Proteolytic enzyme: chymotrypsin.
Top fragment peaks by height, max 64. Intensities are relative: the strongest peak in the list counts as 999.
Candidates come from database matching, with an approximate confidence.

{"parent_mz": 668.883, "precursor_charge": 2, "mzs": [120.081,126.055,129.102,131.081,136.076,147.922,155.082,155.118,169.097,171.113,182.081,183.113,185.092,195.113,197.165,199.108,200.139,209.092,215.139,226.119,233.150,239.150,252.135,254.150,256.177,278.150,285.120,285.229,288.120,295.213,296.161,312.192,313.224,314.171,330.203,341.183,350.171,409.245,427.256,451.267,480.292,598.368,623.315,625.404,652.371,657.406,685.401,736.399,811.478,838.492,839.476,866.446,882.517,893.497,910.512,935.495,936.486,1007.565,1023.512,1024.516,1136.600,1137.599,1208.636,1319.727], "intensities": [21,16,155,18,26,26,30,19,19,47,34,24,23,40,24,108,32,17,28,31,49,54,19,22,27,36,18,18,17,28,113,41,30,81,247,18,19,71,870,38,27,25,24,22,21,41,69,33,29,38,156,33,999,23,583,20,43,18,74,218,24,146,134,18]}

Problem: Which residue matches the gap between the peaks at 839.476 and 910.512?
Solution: The residue mass of alanine (A) is 71.037, which matches the gap of 71.036.

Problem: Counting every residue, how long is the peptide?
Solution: The peptide has 13 residues.

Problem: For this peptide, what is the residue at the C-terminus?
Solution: Leucine or isoleucine, i.e. L/I.

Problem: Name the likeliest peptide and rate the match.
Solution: VRIQTSPGAPPTL, 99%

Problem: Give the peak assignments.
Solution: 233.150 (y2) | 330.203 (y3) | 427.256 (y4) | 652.371 (y7) | 256.177 (b2) | 598.368 (b5) | 685.401 (b6) | 839.476 (b8) | 910.512 (b9) | 1007.565 (b10) | 215.139 (y2-H2O) | 312.192 (y3-H2O) | 409.245 (y4-H2O) | 239.150 (b2-NH3) | 480.292 (b4-NH3) | 657.406 (a6) | 811.478 (a8) | 882.517 (a9) | 155.082 (int PG) | 169.097 (int AP) | 171.113 (int PT-CO) | 185.092 (int SP) | 195.113 (int PP) | 199.108 (int PT) | 226.119 (int PGA) | 278.150 (int PPT-H2O) | 296.161 (int PPT)

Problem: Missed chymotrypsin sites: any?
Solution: Missed sites: 0.

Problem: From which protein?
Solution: Phosphate carrier protein, mitochondrial (F01G4.6, P40614), residues 166 to 178; it is shared, with other genes numbering 1.

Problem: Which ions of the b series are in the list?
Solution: b2, b5, b6, b8, b9 and b10.

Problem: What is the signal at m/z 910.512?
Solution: At m/z 910.512 the ion is b9, which denotes the first 9 residues (VRIQTSPGA), charge 1+.